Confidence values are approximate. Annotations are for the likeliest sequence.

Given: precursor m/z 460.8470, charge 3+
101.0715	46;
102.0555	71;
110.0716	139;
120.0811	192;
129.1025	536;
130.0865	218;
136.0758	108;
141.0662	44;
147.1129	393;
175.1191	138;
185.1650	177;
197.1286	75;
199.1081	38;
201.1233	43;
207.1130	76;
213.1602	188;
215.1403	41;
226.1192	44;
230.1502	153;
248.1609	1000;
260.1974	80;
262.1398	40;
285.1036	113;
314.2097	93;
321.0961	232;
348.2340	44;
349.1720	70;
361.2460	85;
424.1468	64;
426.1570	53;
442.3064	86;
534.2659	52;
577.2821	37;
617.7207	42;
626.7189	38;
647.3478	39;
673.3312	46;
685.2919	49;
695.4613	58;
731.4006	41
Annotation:
y1 +K	147.1129
y2 +D	262.1398
y3 +S	349.1720
y5 +DL	577.2821
y1-H2O	129.1025
y1-NH3	130.0865
Y immonium	136.0758
Assignment: NNASTDYDLSDK and a calcium ion in place of two protons (+37.947 Da), position not fixed by the fragments [possible, 40%]; something else [possible, 60%]
Observed mass: 1379.519 Da

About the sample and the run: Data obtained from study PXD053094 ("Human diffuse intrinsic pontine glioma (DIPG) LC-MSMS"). Taxonomy: Homo sapiens. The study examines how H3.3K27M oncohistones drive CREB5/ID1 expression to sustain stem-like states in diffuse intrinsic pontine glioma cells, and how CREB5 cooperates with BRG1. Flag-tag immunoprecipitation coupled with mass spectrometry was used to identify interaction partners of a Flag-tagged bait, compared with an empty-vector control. Recorded for this sample: material: anti-Flag immunoprecipitate from whole-cell lysate; extract: Flag affinity pull-down, SDS-PAGE gel bands. Digestion of the proteins employed trypsin. The measurements used Q Exactive HF as the mass spectrometer and HCD for fragmentation.